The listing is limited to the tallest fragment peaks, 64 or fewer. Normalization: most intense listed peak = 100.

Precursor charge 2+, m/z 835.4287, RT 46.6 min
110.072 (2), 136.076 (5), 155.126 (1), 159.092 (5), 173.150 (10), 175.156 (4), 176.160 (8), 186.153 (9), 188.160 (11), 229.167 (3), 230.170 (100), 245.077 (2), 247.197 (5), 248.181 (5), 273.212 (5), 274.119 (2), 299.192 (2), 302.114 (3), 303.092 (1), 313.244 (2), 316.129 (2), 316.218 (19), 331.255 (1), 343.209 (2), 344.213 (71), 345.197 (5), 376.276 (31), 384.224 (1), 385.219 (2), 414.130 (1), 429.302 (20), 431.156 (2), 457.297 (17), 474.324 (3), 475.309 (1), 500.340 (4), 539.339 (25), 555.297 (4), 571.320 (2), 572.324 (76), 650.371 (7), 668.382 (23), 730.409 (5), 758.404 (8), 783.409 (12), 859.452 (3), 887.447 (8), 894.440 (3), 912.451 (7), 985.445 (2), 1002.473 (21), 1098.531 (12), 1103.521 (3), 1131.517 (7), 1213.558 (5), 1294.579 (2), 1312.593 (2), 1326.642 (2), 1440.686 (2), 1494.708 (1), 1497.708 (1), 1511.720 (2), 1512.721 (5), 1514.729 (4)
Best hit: (+229.16)-NIDWEDEYK(+229.16)
How sure: 0.99
Runners-up: none
Formula: C70[13C]8H114N14[15N]2O24; Theoretical neutral mass: 1668.8401 Da; Error: +1.6 ppm; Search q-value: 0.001; Protein: Inner membrane complex protein 1c, putative (PF3D7_1003600, Q8IK01); Species: Plasmodium falciparum; Order not fixed by the main ion series: none
Fragment matches:
376.276	y1
539.339	y2
668.382	y3
783.409	y4
912.451	y5
1098.531	y6
1213.558	y7
1326.642	y8
344.213	b1
457.297	b2
572.324	b3
758.404	b4
887.447	b5
1002.473	b6
1131.517	b7
1294.579	b8
650.371	y3-H2O
894.440	y5-H2O
555.297	b3-NH3
985.445	b6-NH3
316.218	a1
429.302	a2
730.409	a4
859.452	a5
1103.521	a7
245.077	int ED
274.119	int DW-CO
302.114	int DW
316.129	int WE
431.156	int DWE
136.076	Y immonium
159.092	W immonium
230.170	whole tag

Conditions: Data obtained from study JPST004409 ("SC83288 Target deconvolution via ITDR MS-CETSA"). The sample was sourced from Plasmodium falciparum. Live parasite cells treated with SC83288 dose series or DMSO, heat challenged, soluble proteins digested, TMT labelled (DMSO TMT131, highest dose TMT126), pooled, high-pH reversed-phase fractionated into 20 fractions, analysed on Q Exactive. Conditions of this sample: run type: fraction series; material: live cells; treatment: SC83288 dose series and vehicle (DMSO); thermal challenge temperature: 37 °C; TMT channels: 10-point SC83288 concentration range and DMSO; fraction: 8. The sample was digested using trypsin. Instrument used: Q Exactive. Fragmentation used: HCD.